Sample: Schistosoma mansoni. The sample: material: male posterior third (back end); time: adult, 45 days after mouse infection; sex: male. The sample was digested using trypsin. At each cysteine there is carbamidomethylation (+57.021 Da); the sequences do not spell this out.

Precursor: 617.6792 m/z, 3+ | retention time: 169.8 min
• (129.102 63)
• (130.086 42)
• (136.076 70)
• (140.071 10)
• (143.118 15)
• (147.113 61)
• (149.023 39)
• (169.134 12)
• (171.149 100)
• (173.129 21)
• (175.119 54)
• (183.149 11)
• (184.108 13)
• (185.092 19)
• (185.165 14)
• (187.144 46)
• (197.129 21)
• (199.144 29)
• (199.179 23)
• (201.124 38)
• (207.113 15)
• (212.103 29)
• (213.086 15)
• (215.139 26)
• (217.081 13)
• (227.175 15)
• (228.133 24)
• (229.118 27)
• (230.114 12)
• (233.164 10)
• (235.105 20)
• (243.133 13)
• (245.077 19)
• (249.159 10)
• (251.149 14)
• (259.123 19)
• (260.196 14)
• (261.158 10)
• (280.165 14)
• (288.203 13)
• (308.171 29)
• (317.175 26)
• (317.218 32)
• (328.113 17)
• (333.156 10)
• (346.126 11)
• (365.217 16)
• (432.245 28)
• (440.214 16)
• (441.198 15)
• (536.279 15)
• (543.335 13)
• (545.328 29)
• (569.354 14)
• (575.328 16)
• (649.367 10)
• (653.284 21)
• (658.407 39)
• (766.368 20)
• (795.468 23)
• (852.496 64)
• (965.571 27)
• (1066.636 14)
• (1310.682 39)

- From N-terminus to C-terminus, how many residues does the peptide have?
  Residues: 17.

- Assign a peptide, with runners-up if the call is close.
  VVQTLDETLGHLLDGIK
Certainty: firm, 99%

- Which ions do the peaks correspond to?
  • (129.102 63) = y1-H2O
• (130.086 42) = y1-NH3
• (136.076 70) = none
• (140.071 10) = none
• (143.118 15) = none
• (147.113 61) = y1
• (149.023 39) = none
• (169.134 12) = none
• (171.149 100) = a2
• (173.129 21) = none
• (175.119 54) = none
• (183.149 11) = none
• (184.108 13) = none
• (185.092 19) = none
• (185.165 14) = none
• (187.144 46) = none
• (197.129 21) = none
• (199.144 29) = b2
• (199.179 23) = none
• (201.124 38) = none
• (207.113 15) = none
• (212.103 29) = none
• (213.086 15) = none
• (215.139 26) = none
• (217.081 13) = none
• (227.175 15) = none
• (228.133 24) = none
• (229.118 27) = none
• (230.114 12) = none
• (233.164 10) = none
• (235.105 20) = none
• (243.133 13) = none
• (245.077 19) = none
• (249.159 10) = none
• (251.149 14) = none
• (259.123 19) = none
• (260.196 14) = y2
• (261.158 10) = none
• (280.165 14) = none
• (288.203 13) = none
• (308.171 29) = internal LGH
• (317.175 26) = none
• (317.218 32) = y3
• (328.113 17) = internal DET-H2O
• (333.156 10) = none
• (346.126 11) = internal DET
• (365.217 16) = none
• (432.245 28) = y4
• (440.214 16) = none
• (441.198 15) = none
• (536.279 15) = none
• (543.335 13) = none
• (545.328 29) = y5
• (569.354 14) = none
• (575.328 16) = none
• (649.367 10) = none
• (653.284 21) = none
• (658.407 39) = y6
• (766.368 20) = none
• (795.468 23) = y7
• (852.496 64) = y8
• (965.571 27) = y9
• (1066.636 14) = y10
• (1310.682 39) = y12

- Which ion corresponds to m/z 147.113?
  m/z 147.113 is assigned as y1, that is, the last residue (K), charge 1+.